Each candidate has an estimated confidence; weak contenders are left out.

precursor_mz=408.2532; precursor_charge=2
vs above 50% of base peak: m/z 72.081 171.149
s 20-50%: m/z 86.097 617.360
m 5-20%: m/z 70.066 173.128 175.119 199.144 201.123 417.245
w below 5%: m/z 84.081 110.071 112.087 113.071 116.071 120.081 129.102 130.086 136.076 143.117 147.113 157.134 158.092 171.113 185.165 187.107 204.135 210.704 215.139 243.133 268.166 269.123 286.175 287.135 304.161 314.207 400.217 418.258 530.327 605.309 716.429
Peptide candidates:
1) VVSLLER, 98%
Calculated monoisotopic mass: 814.4913 Da
Matched intensity: 86%
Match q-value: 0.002
Precursor neutral mass: 814.492 Da
Order taken from the database: none
Marked peaks: y1 +R 175.119; y2 +E 304.161; y3 +L 417.245; y4 +L 530.327; y5 +S 617.360; y6 +V 716.429; b2 +VV 199.144; b3 +S 286.175; y1-NH3 158.092; y2-NH3 287.135; y3-NH3 400.217; b3-H2O 268.166; a2 171.149; internal-SL-CO 173.128; internal-VS 187.107; internal-SL 201.123; internal-LE-CO 215.139; internal-LE 243.133; internal-SLL 314.207; V immonium 72.081; L/I immonium 86.097; R-NH3 immonium 112.087

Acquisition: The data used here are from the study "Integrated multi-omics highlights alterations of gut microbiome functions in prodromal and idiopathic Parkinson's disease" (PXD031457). Recorded for this sample: organism: human gut metagenome; material: feces. Proteolytic enzyme: trypsin. Instrument = Q Exactive HF.